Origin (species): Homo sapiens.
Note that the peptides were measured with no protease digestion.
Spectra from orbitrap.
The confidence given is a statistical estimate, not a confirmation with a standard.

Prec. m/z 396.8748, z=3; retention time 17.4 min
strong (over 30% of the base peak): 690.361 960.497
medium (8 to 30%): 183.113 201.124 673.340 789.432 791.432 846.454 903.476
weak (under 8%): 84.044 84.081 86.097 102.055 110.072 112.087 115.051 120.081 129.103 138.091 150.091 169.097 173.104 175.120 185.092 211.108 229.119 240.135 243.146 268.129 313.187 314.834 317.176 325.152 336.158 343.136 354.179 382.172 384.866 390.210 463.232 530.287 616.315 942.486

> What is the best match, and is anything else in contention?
{"EVGGGVGGSSRAR": "99%"}

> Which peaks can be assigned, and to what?
imm. E-H2O 84.04, a1 102.06, imm. R-NH3 112.09, internal GG 115.05, y1 175.12, a2 201.12, b2-H2O 211.11, b2 229.12, b3-H2O 268.13, y6²⁺ 317.18, b4-H2O 325.15, b5-H2O 382.17, b11-H2O²⁺ 463.23, y12²⁺ 530.29, y6-NH3 616.32, y7-NH3 673.34, y7 690.36, y8 789.43, y9 846.45, y10 903.48, y11-H2O 942.49, y11 960.50

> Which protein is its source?
Ankyrin repeat domain-containing protein 17 (ANKRD17, O75179), residues 34 to 46.